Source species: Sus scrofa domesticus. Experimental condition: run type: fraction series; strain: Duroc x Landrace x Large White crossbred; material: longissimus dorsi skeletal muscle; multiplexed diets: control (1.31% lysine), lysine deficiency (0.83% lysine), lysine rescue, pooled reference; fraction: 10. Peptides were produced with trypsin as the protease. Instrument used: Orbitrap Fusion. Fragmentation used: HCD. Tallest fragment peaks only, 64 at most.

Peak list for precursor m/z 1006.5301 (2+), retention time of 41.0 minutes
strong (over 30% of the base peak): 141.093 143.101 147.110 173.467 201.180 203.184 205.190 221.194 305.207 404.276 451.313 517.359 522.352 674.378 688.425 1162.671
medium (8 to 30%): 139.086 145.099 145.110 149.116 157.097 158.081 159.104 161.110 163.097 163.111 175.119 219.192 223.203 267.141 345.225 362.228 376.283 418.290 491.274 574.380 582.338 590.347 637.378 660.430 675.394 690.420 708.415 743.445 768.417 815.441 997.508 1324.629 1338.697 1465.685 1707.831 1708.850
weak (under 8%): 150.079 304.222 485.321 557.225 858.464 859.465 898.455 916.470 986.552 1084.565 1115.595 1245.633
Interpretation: [iTRAQ8plex]-VLGNPSNEEMN[Deamidated]AK[iTRAQ8plex] (confidence 0.99)
Modified residues: an iTRAQ 8-plex tag on the N-terminus, deamidation on N11 and an iTRAQ 8-plex tag on K13
Theoretical neutral mass: 2011.0506 Da
Mass error: -2.4 ppm
Intensity explained: 30%
Bonds covered: 10 of 12
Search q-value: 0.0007
Neutral mass: 2011.046 Da
Residues the ladder does not order: P5-N7
What each peak is:
m/z 404.276: b1
m/z 688.425: b4
m/z 522.352: y2
m/z 451.313: y1
m/z 517.359: b2
m/z 376.283: a1
m/z 1324.629: y9
m/z 637.378: y3
m/z 574.380: b3
m/z 768.417: y4
m/z 660.430: a4
m/z 997.508: precursor-18^2+
m/z 986.552: b7
m/z 1115.595: b8